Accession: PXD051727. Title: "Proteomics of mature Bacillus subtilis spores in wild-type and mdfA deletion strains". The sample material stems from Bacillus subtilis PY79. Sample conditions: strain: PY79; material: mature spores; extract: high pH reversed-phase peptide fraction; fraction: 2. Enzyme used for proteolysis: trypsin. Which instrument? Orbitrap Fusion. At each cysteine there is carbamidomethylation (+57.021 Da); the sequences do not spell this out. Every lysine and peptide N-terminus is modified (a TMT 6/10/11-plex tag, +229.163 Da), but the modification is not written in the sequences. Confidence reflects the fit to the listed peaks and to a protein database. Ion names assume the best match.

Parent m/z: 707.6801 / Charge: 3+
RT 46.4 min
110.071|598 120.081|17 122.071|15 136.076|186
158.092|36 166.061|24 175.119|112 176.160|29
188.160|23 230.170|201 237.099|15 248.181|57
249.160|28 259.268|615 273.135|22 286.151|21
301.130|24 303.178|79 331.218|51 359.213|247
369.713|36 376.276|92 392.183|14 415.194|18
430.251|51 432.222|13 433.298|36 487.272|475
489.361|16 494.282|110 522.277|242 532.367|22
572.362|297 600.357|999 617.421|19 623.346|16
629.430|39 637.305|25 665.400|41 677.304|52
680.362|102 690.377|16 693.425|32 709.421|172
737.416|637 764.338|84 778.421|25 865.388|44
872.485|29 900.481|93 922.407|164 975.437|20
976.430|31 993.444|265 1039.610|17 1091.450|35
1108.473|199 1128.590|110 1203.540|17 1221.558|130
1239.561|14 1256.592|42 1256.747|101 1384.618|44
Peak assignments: 175.119 is y1 +R; 303.178 is y3 +GA; 432.222 is y4 +E; 677.304 is y7 +GGM; 764.338 is y8 +S; 865.388 is y9 +T; 922.407 is y10 +G; 993.444 is y11 +A; 1108.473 is y12 +D; 1221.558 is y13 +L; 1384.618 is y14 +Y; 359.213 is b1 +E; 430.251 is b2 +A; 487.272 is b3 +G; 600.357 is b4 +I; 737.416 is b5 +H; 900.481 is b6 +Y; 1128.590 is b8 +LD; 158.092 is y1-NH3; 286.151 is y3-NH3; 415.194 is y4-NH3; 975.437 is y11-H2O; 1091.450 is y12-NH3; 1203.540 is y13-H2O; 331.218 is a1; 572.362 is a4; 709.421 is a5; 872.485 is a6; 273.135 is int(HY-CO); 301.130 is int(HY); 392.183 is int(YLD); 110.071 is immonium H; 136.076 is immonium Y; 230.170 is intact tag
Peptide candidates: {"EAGIHYLDAGTSGGMEGAR": 0.99}
Chemical formula: C86[13C]4H142N25[15N]O31S | Theoretical neutral mass: 2120.0160 Da | Mass error: +1.2 ppm | Bonds covered: 15 of 18 | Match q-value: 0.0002 | Source protein: Putative 6-phosphogluconate dehydrogenase YqeC (yqeC, P54448) | Position in protein: 109-127 | Neutral mass: 2120.018 Da | Order not shown by the fragments: G13-M15, G17-A18